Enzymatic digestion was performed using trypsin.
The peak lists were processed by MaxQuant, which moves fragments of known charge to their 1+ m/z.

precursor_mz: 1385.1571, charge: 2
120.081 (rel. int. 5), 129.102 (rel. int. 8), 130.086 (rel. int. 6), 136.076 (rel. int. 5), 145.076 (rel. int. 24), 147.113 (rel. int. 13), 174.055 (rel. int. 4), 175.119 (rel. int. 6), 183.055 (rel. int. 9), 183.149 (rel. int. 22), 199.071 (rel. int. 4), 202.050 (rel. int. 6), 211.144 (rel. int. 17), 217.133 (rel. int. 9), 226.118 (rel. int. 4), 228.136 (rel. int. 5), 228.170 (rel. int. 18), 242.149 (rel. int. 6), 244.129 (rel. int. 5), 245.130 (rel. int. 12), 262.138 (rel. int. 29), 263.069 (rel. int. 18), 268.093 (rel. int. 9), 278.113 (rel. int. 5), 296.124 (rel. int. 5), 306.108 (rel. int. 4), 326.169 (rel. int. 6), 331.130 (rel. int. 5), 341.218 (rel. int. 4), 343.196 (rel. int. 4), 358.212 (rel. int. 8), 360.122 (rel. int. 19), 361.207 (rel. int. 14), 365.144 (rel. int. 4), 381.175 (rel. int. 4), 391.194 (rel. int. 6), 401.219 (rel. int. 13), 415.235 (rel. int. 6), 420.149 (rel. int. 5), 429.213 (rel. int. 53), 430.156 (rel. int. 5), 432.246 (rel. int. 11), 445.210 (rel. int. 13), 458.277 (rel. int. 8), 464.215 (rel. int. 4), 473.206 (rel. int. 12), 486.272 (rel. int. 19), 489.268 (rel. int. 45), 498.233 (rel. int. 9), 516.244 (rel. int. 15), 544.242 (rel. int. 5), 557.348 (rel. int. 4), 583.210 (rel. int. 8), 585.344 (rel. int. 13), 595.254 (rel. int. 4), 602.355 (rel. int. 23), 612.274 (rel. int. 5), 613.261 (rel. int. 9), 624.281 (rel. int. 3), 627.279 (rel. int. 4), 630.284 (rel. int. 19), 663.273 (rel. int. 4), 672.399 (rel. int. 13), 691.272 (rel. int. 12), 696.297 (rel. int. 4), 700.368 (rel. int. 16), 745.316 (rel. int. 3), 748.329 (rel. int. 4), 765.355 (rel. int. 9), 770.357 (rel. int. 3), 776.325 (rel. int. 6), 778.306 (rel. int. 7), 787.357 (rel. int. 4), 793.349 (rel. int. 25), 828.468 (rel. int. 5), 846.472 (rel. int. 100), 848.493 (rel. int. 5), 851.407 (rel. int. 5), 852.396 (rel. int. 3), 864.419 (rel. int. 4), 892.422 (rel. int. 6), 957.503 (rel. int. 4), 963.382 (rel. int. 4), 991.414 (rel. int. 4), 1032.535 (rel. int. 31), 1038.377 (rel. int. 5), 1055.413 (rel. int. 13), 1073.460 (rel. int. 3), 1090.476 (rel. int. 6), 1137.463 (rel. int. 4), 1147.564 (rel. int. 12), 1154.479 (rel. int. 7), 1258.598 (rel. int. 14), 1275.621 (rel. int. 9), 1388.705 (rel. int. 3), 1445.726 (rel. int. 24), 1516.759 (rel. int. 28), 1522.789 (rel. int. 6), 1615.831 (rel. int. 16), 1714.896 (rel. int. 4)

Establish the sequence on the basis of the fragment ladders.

The neutral mass calculated from the precursor m/z 1385.1571 and charge 2+ is 2768.300 Da.

y series, read from the C-terminus, beginning at water plus a proton (19.018):
y1 147.113: +128.095 = K
y2 262.138: +115.025 = D
y3 361.207: +99.069 = V
y4 432.246: +71.039 = A
y5 489.268: +57.022 = G
y6 602.355: +113.087 = L/I
y8 846.472: +244.117 = tentatively F + P, or L/I + M, order unknown
y 1032.535: +186.063 = tentatively W, or A + D, or E + G, order unknown
y 1147.564: +115.029 = D
y 1275.621: +128.057 = Q
y 1388.705: +113.084 = L/I
y 1445.726: +57.021 = G
y 1516.759: +71.033 = A
y 1615.831: +99.072 = V
y 1714.896: +99.065 = V
MH+ - last y ion: 1054.41 = a gap (residues unknown)

The b series goes from the N-terminus, and its starting value is a proton (1.007):
b2 263.069: +262.062 = tentatively D + M(+15.99), or M + M, order unknown
b3 360.122: +97.053 = P
b4 473.206: +113.084 = L/I
b 691.272: +218.066 = tentatively A + M(+15.99), or M + S, order unknown
b 778.306: +87.034 = S
b 1055.413: +277.107 = tentatively N + Y, order unknown
b 1154.479: +99.066 = V

Partial sequence: (262.062 Da)PL(218.066 Da)S(277.107 Da)VVAGLQD(186.063 Da)(244.117 Da)LGAVDK. L stands for leucine or isoleucine, which have the same mass.

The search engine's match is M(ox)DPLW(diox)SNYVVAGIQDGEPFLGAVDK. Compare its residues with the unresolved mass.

The gap of 262.062 is M(ox)D, calculated 262.062.
The gap of 218.066 is W(diox), calculated 218.069.
The gap of 277.107 is NY, calculated 277.106.
The gap of 186.063 is GE, calculated 186.064.
The gap of 244.117 is PF, calculated 244.121.
Peptide mass: 2768.300 Da (calculated).

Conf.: 0.90
Labelled peaks:
ion	m/z
y1 +K	147.113
y2 +D	262.138
y3 +V	361.207
y4 +A	432.246
y5 +G	489.268
y6 +L	602.355
y8 +PF	846.472
y10 +GE	1032.535
y11 +D	1147.564
y12 +Q	1275.621
y13 +I	1388.705
y14 +G	1445.726
y15 +A	1516.759
y16 +V	1615.831
y17 +V	1714.896
b2 +M(ox)D	263.069
b3 +P	360.122
b4 +L	473.206
b5 +W(diox)	691.272
b6 +S	778.306
b8 +NY	1055.413
b9 +V	1154.479
y1-H2O	129.102
y1-NH3	130.086
y2-H2O	244.129
y3-H2O	343.196
y8-H2O	828.468
y9-H2O	957.503
y12-NH3	1258.598
b2-CH4SO	199.071
b3-CH4SO	296.124
b5-CH4SO	627.279
b8-CH4SO	991.414
b8-NH3	1038.377
b9-CH4SO	1090.476
b9-NH3	1137.463
a4	445.210
int(PL-CO)	183.149
int(PL)	211.144
int(PF-CO)	217.133
int(VAG)	228.136
int(IQ)	242.149
int(PF)	245.130
int(NY)	278.113
int(W(diox)S)	306.108
int(DPL)	326.169
int(VAGI)	341.218
int(PFL)	358.212
int(SNY)	365.144
int(PFLG)	415.235
int(W(diox)SN)	420.149
int(PLW(diox))	429.213
int(QDGE)	430.156
int(SNYV)	464.215
int(PFLGA)	486.272
int(PLW(diox)S)	516.244
int(DPLW(diox))	544.242
int(W(diox)SNY)	583.210
int(PLW(diox)SN)	630.284
int(PLW(diox)SNY)	793.349
imm F	120.081
imm Y	136.076